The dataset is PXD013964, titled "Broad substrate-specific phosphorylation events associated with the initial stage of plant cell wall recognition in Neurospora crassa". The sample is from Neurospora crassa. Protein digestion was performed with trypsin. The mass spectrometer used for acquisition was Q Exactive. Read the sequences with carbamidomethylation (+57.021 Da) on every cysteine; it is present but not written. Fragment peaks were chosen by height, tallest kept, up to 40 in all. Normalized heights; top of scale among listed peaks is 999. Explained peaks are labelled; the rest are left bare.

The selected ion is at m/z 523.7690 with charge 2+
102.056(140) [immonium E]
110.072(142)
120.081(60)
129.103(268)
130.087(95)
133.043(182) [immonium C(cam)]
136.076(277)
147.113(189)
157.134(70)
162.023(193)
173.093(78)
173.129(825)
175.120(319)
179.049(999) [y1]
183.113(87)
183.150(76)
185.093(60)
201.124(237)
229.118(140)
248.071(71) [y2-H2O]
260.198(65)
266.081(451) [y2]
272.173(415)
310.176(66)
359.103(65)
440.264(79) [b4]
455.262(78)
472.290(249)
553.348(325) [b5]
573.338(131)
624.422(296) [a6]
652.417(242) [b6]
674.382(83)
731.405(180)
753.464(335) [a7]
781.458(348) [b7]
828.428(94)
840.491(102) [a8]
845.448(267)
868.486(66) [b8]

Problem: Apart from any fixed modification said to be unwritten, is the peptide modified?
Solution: Negative.

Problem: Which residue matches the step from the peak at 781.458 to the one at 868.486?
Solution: They sit 87.028 apart, and that matches serine (S) (residue mass 87.032).

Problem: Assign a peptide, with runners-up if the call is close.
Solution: RPVSIVESC 99%